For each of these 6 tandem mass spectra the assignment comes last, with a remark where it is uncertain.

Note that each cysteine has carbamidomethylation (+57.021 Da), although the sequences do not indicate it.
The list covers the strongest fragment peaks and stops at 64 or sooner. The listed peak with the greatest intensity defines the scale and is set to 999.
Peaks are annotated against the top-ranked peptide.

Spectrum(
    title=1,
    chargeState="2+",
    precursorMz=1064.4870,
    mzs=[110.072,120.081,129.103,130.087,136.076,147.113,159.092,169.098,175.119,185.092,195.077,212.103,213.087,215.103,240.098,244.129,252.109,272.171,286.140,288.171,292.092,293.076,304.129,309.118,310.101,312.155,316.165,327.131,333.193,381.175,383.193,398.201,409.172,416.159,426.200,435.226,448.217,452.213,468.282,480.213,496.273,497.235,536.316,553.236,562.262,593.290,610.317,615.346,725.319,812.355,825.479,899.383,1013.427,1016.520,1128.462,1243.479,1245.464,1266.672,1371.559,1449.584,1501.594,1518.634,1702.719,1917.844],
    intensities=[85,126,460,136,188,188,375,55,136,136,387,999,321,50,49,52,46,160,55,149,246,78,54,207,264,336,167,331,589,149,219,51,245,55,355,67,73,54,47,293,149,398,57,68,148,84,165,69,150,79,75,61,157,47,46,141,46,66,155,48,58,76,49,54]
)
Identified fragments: 120.08 [immonium F] | 129.10 [y1-H2O] | 130.09 [y1-NH3] | 136.08 [immonium Y] | 147.11 [y1] | 159.09 [immonium W] | 185.09 [int. PD-CO] | 195.08 [b2-NH3] | 212.10 [b2] | 213.09 [int. PD] | 215.10 [int. DV] | 244.13 [int. KD] | 286.14 [int. DVA] | 309.12 [b3-H2O] | 310.10 [b3-NH3] | 312.16 [int. PDV] | 316.17 [y2-NH3] | 327.13 [b3] | 333.19 [y2] | 383.19 [int. PDVA] | 398.20 [a4] | 409.17 [b4-NH3] | 426.20 [b4] | 448.22 [y3] | 480.21 [b5-NH3] | 496.27 [int. PDVAL] | 497.24 [b5] | 562.26 [y4] | 593.29 [b6-NH3] | 610.32 [b6] | 725.32 [y5] | 812.36 [y6] | 899.38 [y7] | 1013.43 [y8] | 1128.46 [y9] | 1243.48 [y10] | 1371.56 [y11] | 1501.59 [y12-NH3] | 1518.63 [y12]
Candidate peptides: {"NPDVALFKDDNSSYNDWK": "99%"}
Formula: C94H134N24O33
Calculated mass: 2126.9545 Da
Backbone bonds with an ion: 16 of 17
Source protein: glucokinase (NCU00575, Q7SF75)
Species: Neurospora crassa

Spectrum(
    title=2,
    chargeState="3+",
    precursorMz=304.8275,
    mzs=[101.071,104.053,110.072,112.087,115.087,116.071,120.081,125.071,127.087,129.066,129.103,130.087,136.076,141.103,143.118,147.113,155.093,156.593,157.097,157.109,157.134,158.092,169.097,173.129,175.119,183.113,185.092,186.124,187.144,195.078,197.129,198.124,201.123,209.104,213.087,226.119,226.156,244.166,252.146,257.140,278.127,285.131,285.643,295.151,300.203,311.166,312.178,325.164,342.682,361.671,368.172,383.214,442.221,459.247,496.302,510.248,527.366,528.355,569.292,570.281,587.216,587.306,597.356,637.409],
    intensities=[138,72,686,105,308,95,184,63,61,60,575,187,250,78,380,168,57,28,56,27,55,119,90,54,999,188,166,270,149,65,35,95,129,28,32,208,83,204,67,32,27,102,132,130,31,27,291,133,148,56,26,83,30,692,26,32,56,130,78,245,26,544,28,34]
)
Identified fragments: 101.07 [immonium Q] | 110.07 [immonium H] | 112.09 [immonium R-NH3] | 120.08 [immonium F] | 156.59 [y2++] | 157.11 [y1-H2O] | 158.09 [y1-NH3] | 175.12 [y1] | 185.09 [int. DP-CO] | 198.12 [int. PQ-CO] | 201.12 [a2] | 213.09 [int. DP] | 226.12 [int. PQ] | 285.64 [y4-NH3++] | 295.15 [y2-NH3] | 312.18 [y2] | 342.68 [y5++] | 442.22 [y3-NH3] | 459.25 [y3] | 510.25 [int. PQFH] | 569.29 [y4-H2O] | 570.28 [y4-NH3] | 587.31 [y4]
Candidate peptides: {"IDPQFHR": "99%"}
Formula: C41H61N13O11
Calculated mass: 911.4613 Da
Backbone bonds with an ion: 5 of 6
Source protein: RNA binding effector protein Scp160 (NCU03897, V5IM50)
Species: Neurospora crassa

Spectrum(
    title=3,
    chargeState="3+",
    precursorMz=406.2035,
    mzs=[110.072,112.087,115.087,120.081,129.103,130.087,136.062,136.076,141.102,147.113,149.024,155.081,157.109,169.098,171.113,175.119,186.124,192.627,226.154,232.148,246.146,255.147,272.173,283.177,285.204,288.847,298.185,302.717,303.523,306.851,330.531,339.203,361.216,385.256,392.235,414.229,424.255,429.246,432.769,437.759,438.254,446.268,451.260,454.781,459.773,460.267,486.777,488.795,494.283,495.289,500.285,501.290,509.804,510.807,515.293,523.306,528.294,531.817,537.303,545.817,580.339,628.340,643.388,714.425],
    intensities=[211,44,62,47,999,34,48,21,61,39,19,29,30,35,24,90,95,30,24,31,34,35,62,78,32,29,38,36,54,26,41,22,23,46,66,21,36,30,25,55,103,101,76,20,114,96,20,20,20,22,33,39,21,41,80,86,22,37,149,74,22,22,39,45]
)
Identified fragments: 110.07 [immonium H] | 112.09 [immonium R-NH3] | 157.11 [y1-H2O] | 175.12 [y1] | 246.15 [b4-H3PO4++] | 255.15 [y2-NH3] | 272.17 [y2] | 285.20 [b2] | 385.26 [y3] | 500.29 [y4] | 628.34 [y5]
Candidate peptides: {"RKS(ph)HQDLPR": "90%"}
Formula: C47H82N19O17P
Calculated mass: 1215.5874 Da
Backbone bonds with an ion: 6 of 8
Source protein: Ser/arg-related nuclear matrix protein (NCU03758, Q1K7B6)
Species: Neurospora crassa

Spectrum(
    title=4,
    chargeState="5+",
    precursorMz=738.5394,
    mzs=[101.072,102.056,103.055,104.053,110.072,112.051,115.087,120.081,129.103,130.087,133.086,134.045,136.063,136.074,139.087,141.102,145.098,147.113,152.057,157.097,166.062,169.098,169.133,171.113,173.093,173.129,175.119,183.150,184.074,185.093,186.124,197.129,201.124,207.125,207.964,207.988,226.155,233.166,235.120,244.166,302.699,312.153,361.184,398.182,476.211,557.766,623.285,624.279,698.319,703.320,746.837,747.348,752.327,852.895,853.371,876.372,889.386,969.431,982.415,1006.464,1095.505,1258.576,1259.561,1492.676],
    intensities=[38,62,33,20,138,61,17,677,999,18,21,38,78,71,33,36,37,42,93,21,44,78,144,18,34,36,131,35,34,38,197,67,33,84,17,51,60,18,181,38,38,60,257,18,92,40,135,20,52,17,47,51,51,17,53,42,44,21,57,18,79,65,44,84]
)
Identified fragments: 101.07 [immonium Q] | 102.06 [immonium E] | 110.07 [immonium H] | 120.08 [immonium F] | 133.09 [b3-H2O++] | 136.07 [immonium Y] | 157.10 [int. SP-CO] | 169.10 [b2-NH3] | 169.13 [int. PV-CO] | 175.12 [y1] | 185.09 [int. SP] | 186.12 [b2] | 197.13 [int. PV] | 207.13 [int. PH-CO] | 226.16 [int. KP] | 235.12 [int. PH] | 361.18 [y3] | 398.18 [int. PHY] | 476.21 [y4] | 623.29 [y5] | 698.32 [y11++] | 703.32 [y18+++] | 746.84 [y12++] | 752.33 [y6] | 853.37 [y7] | 982.42 [y8] | 1095.51 [y9] | 1258.58 [y10] | 1492.68 [y12]
Candidate peptides: {"GKPVDQQDHSPKPS(ph)PSGNFIPHYLETEFDGER": "40%", "GKPVDQQDHS(ph)PKPSPSGNFIPHYLETEFDGER": "35%", "GKPVDQQDHSPKPSPS(ph)GNFIPHYLETEFDGER": "10%"}
Positional isomers that this scan does not fully resolve.
Source protein: Septin (NCU01998, Q7SFN3)
Species: Neurospora crassa

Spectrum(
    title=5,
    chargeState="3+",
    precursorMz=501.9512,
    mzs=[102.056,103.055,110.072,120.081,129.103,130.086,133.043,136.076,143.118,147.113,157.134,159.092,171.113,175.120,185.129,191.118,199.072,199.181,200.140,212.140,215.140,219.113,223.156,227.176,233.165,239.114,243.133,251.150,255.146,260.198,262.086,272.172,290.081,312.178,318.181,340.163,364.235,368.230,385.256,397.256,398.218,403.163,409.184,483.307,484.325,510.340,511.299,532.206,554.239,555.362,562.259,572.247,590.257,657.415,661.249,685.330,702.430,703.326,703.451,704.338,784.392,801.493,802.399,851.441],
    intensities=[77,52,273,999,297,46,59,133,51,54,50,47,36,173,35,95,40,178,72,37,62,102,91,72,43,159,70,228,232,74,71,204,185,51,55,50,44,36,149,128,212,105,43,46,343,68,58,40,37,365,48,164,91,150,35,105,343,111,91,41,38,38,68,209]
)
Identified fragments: 110.07 [immonium H] | 120.08 [immonium F] | 136.08 [immonium Y] | 143.12 [int. AV-CO] | 171.11 [int. AV] | 175.12 [y1] | 191.12 [int. FA-CO] | 219.11 [int. FA] | 239.11 [b2] | 255.15 [y2-NH3] | 272.17 [y2] | 318.18 [int. VFA] | 340.16 [b3] | 368.23 [y3-NH3] | 385.26 [y3] | 409.18 [b4-H2O] | 484.33 [y4] | 555.36 [y5] | 562.26 [a5] | 572.25 [b5-H2O] | 590.26 [b5] | 685.33 [b6-H2O] | 702.43 [y6] | 784.39 [b7-H2O] | 801.49 [y7]
Candidate peptides: {"THTSYLVFAVLPR": "99%"}
Formula: C71H110N18O18
Calculated mass: 1502.8245 Da
Backbone bonds with an ion: 10 of 12
Source protein: tRNA (adenine(58)-N(1))-methyltransferase catalytic subunit TRM61 (NCU04196, Q7S7Q5)
Species: Neurospora crassa

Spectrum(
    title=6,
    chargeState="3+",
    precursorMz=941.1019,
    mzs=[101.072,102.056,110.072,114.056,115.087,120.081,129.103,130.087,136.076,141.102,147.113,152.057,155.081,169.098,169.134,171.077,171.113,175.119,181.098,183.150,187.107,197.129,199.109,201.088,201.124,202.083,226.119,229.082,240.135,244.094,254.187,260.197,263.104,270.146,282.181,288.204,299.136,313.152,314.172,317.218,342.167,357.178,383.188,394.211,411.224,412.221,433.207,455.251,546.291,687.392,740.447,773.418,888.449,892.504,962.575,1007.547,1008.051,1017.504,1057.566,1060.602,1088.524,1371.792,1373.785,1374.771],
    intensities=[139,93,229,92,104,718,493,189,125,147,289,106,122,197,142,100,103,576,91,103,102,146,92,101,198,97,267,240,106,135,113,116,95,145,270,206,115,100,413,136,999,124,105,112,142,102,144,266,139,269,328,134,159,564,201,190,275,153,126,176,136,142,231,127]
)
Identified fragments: 101.07 [immonium Q] | 102.06 [immonium E] | 120.08 [immonium F] | 171.08 [b2-H2O] | 175.12 [y1] | 270.15 [b3-H2O] | 288.20 [y2] | 357.18 [b4-H2O] | 546.29 [y4] | 773.42 [y6] | 888.45 [y7] | 1088.52 [y9]
Candidate peptides: {"TSVSVGTPVADQFADEEAEDQVEELR": "90%"}
Formula: C118H185N31O49
Calculated mass: 2820.2937 Da
Backbone bonds with an ion: 6 of 25
Source protein: Orotidine 5'-phosphate decarboxylase (pyr-4, P05035)
Species: Neurospora crassa

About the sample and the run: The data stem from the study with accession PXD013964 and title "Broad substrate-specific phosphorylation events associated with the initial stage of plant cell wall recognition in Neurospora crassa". The sample under study is from Neurospora crassa. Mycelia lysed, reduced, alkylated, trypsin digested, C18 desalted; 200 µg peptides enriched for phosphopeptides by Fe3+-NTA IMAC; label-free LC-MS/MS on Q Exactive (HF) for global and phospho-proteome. Proteins were proteolysed with trypsin.